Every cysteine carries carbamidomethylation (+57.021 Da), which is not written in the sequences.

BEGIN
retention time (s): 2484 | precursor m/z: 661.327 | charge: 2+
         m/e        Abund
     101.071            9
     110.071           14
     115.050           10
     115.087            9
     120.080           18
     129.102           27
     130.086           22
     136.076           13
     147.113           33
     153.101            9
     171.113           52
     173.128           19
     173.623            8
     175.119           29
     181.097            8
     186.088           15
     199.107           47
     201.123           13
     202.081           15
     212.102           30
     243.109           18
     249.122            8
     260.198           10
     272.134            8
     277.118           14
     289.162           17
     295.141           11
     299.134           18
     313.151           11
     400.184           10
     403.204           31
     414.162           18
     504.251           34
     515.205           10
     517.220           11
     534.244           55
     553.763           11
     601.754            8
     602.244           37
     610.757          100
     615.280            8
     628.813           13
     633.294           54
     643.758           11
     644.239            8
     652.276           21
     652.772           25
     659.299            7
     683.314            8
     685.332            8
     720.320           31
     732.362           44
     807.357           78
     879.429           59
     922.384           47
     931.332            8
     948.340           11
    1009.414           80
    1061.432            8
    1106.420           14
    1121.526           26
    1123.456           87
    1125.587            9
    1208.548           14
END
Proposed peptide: LSGGQFVESQNR (confidence 99%)
Mods: none; Molecular formula: C55H88N18O20; Calculated mass: 1320.6422 Da; Cleavages seen: 7 of 11; Precursor neutral mass: 1320.639 Da; Order not shown by the fragments: L1-S2, G3-Q5, S9-Q10
Peak annotations:
101.071 imm. Q
120.080 imm. F
173.128 a2
175.119 y1
201.123 b2
202.081 internal-SGG
243.109 internal-GGQ
272.134 y2-NH3
289.162 y2
504.251 y4
615.280 y5-H2O
633.294 y5
732.362 y6
879.429 y7
1121.526 y10
Further peaks fit a co-eluting peptide: TPNSDSWMNNR, charge 2, m/z 661.28; its peaks: b2 199.107, b3 313.151, b4 400.184, y3 403.204, b5 515.205, y4 534.244, b6 602.244, y5 720.320, y6 807.357, y7 922.384, y8 1009.414, y9 1123.456

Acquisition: This one is from Marchantia polymorpha. Sample details: run type: fraction series; material: thallus with rhizoids; pooled conditions: Tak-1, Tak-2, Mpfer-1, Mpmri-1; extract: strong cation exchange fractionation; fraction: SCX fraction 6. The sample was digested using trypsin. Acquisition: HCD on Q Exactive Plus.